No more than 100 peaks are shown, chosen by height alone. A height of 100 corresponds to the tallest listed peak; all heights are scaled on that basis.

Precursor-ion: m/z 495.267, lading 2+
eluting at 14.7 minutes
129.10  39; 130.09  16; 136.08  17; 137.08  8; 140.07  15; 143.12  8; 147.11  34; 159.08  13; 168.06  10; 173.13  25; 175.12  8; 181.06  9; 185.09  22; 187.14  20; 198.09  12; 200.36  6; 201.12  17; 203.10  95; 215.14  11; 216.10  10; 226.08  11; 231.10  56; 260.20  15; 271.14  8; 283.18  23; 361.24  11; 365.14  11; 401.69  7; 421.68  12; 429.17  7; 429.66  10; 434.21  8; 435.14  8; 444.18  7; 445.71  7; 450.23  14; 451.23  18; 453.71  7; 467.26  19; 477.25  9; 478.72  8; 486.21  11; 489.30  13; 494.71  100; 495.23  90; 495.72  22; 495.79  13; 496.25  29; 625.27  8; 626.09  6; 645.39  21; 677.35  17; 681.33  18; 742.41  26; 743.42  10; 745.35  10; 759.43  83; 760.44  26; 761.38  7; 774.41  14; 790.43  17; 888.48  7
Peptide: TENGVQTLK 0.99
Monoisotopic mass: 988.5189 Da
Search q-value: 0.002
Protein: RNA-binding protein rnp-1 (rnp-1, Q10667)
Protein positions: 107-115
Protein's organism: Caenorhabditis elegans
Precursor neutral mass: 988.519 Da
Residues the ladder does not order: G4-V5
Ions assigned:
* 129.10 = y1-H2O+
* 130.09 = y1-NH3+
* 147.11 = y1+
* 187.14 = internal TL-CO
* 203.10 = a2+
* 215.14 = internal TL
* 231.10 = b2+
* 260.20 = y2+
* 271.14 = internal NGV
* 361.24 = y3+
* 489.30 = y4+
* 645.39 = y6+
* 742.41 = y7-NH3+
* 759.43 = y7+
* 760.44 = y7+ isotope
* 888.48 = y8+

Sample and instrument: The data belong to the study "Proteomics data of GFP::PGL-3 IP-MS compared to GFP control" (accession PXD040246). Taxonomy: Caenorhabditis elegans. Recorded for this sample: material: embryos; treatment: heat stress (26 °C); extract: GFP-Trap immunoprecipitation. Peptides were generated by digestion with trypsin. Recorded with HCD fragmentation (instrument: Orbitrap Exploris 480).